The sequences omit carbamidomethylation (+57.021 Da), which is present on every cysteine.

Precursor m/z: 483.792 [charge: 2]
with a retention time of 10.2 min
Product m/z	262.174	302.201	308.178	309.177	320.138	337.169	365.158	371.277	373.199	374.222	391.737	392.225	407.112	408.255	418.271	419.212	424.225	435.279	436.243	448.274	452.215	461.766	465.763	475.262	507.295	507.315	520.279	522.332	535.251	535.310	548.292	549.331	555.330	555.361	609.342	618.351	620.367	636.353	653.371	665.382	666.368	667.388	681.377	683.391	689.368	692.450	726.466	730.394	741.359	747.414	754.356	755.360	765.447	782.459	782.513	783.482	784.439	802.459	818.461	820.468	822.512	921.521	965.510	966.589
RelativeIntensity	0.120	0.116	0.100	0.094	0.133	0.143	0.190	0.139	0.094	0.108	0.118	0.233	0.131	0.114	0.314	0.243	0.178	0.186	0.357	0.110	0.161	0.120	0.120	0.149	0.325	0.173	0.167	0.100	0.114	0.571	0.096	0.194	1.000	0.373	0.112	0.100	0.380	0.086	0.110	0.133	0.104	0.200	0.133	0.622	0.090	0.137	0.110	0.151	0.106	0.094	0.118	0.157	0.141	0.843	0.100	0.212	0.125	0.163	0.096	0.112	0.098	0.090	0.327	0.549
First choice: AIVQHAVTK, 99%
PTMs: none
Elemental formula: C43H75N13O12
Calculated monoisotopic mass: 965.5658 Da
Residues whose order the peaks leave open: A6-T8
Peak identities:
391.74: y7^2
418.27: y4
448.27: y8^2
555.33: y5
665.38: y6-H2O
666.37: y6-NH3
683.39: y6
782.46: y7
802.46: b8-H2O
820.47: b8
966.59: p

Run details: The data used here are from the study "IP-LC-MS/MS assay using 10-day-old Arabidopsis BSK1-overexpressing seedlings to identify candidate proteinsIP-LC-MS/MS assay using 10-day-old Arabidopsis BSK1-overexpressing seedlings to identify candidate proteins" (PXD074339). Derived from Arabidopsis thaliana. The sample: material: seedlings; time: 10 days; extract: anti-GFP immunoprecipitation. The protease here was trypsin. Acquisition details: instrument timsTOF Pro, fragmentation CID.